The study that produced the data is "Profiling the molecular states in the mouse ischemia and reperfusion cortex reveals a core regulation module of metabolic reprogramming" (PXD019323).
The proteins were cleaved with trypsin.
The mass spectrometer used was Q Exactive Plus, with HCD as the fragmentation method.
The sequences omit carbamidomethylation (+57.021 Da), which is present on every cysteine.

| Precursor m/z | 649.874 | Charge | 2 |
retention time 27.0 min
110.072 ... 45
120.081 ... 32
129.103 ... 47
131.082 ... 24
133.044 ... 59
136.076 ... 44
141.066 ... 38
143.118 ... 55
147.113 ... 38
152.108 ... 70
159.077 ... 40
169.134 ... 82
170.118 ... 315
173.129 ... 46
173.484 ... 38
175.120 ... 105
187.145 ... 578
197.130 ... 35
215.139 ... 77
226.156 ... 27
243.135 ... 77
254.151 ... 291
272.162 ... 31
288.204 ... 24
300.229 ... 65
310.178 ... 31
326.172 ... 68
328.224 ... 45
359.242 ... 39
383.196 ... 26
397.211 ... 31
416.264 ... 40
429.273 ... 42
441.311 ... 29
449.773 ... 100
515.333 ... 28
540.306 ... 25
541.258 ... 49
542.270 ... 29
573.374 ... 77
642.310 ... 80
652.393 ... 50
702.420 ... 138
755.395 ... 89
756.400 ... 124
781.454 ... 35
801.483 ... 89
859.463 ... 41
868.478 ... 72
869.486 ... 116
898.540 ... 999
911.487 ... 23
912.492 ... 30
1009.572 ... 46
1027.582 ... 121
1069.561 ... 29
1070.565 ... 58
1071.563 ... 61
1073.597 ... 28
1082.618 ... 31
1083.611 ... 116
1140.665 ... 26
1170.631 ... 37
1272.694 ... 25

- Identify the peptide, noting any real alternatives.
  GTLEPVEK(+86.04)ALR (90%)

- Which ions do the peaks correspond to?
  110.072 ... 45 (?)
120.081 ... 32 (?)
129.103 ... 47 (?)
131.082 ... 24 (a2)
133.044 ... 59 (?)
136.076 ... 44 (?)
141.066 ... 38 (b2-H2O)
143.118 ... 55 (?)
147.113 ... 38 (?)
152.108 ... 70 (?)
159.077 ... 40 (b2)
169.134 ... 82 (internal PV-CO)
170.118 ... 315 (?)
173.129 ... 46 (?)
173.484 ... 38 (?)
175.120 ... 105 (y1)
187.145 ... 578 (internal TL-CO)
197.130 ... 35 (internal PV)
215.139 ... 77 (internal TL)
226.156 ... 27 (?)
243.135 ... 77 (internal LE)
254.151 ... 291 (b3-H2O)
272.162 ... 31 (b3)
288.204 ... 24 (y2)
300.229 ... 65 (?)
310.178 ... 31 (?)
326.172 ... 68 (internal EPV)
328.224 ... 45 (?)
359.242 ... 39 (y3)
383.196 ... 26 (b4-H2O)
397.211 ... 31 (?)
416.264 ... 40 (?)
429.273 ... 42 (?)
441.311 ... 29 (?)
449.773 ... 100 (y7^2)
515.333 ... 28 (?)
540.306 ... 25 (internal PVEK(+86.04))
541.258 ... 49 (?)
542.270 ... 29 (?)
573.374 ... 77 (y4)
642.310 ... 80 (?)
652.393 ... 50 (?)
702.420 ... 138 (y5)
755.395 ... 89 (?)
756.400 ... 124 (?)
781.454 ... 35 (?)
801.483 ... 89 (y6)
859.463 ... 41 (?)
868.478 ... 72 (?)
869.486 ... 116 (?)
898.540 ... 999 (y7)
911.487 ... 23 (?)
912.492 ... 30 (?)
1009.572 ... 46 (y8-H2O)
1027.582 ... 121 (y8)
1069.561 ... 29 (?)
1070.565 ... 58 (?)
1071.563 ... 61 (?)
1073.597 ... 28 (?)
1082.618 ... 31 (?)
1083.611 ... 116 (?)
1140.665 ... 26 (y9)
1170.631 ... 37 (?)
1272.694 ... 25 (?)

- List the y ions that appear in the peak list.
  y1, y2, y3, y4, y5, y6, y7, y8 and y9.